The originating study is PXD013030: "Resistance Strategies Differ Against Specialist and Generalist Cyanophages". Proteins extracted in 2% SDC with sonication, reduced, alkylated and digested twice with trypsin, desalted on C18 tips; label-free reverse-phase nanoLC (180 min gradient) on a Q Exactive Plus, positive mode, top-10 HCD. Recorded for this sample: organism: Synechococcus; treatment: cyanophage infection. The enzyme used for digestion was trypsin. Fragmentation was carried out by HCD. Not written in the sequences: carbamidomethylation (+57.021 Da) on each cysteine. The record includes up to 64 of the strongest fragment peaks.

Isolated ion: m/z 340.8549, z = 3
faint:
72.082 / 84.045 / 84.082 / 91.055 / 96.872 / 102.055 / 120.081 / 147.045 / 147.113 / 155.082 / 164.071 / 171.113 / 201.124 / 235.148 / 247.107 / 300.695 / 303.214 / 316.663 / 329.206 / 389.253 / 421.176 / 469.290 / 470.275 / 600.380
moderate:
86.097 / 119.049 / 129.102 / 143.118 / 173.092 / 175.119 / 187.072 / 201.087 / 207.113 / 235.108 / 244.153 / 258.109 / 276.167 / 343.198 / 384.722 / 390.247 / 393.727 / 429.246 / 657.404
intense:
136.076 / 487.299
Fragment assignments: y1+ = 175.119; y2+ = 303.214; y3+ = 390.247; y4+ = 487.299; y4++ = 244.153; y5+ = 600.380; y5++ = 300.695; y6+ = 657.404; y6++ = 329.206; y7++ = 393.727; y8++ = 429.246; b2+ = 235.108; b4+ = 421.176; y4-H2O+ = 469.290; y4-NH3+ = 470.275; y4-H2O++ = 235.148; y7-H2O++ = 384.722; a2+ = 207.113; internal GL-CO = 143.118; internal GL = 171.113; internal AE-CO = 173.092; internal EG = 187.072; internal AE = 201.087; internal AEG = 258.109; imm(E-H2O) = 84.045; imm(K-NH3) = 84.082; imm(L/I) = 86.097; imm(E) = 102.055; imm(Y) = 136.076
Peptide call: YAEGLPSKR
Confidence in the match: high
Mods: none
Theoretical neutral mass: 1019.5400 Da
Error: +2.8 ppm
Matched intensity: 88%
Bonds covered: 8 of 8
Measured neutral mass: 1019.543 Da
Stretches of unproven order: none